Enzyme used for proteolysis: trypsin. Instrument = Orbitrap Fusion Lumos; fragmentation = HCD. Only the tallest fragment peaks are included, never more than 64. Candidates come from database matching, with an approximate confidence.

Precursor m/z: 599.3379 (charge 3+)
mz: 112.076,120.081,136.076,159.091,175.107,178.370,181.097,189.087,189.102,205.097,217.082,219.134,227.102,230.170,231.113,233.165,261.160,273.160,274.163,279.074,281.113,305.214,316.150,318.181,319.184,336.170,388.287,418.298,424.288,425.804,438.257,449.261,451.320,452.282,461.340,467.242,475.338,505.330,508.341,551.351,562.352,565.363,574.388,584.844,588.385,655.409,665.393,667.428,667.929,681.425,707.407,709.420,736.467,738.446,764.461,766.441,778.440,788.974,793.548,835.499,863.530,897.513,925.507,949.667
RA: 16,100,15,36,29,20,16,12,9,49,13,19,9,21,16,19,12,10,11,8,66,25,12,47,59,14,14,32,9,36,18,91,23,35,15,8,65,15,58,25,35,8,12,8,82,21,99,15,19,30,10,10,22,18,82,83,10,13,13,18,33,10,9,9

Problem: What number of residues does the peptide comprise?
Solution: A total of 10 residues.

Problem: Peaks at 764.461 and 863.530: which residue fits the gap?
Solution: The match is valine (V): gap 99.069, residue mass 99.068.

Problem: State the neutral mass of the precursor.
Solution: A neutral mass of 1794.992 Da follows from (m/z − 1.00728) × 3.

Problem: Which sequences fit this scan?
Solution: (tmtpro)-FVNVVPT(ph)FGK(tmtpro) (near certain, 99%)

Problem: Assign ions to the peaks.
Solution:
120.081 → imm(F)
305.214 → tag ion
424.288 → a1
451.320 → y1
452.282 → b1
467.242 → y5++
508.341 → y2
551.351 → b2
655.409 → y3
665.393 → b3
736.467 → a4
738.446 → y4-H3PO4
764.461 → b4
835.499 → y5-H3PO4
863.530 → b5

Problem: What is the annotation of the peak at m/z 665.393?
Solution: m/z 665.393 is due to b3, that is, the first 3 residues (FVN), charge 1+.

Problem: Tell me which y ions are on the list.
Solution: y1, y2, y3 and y5.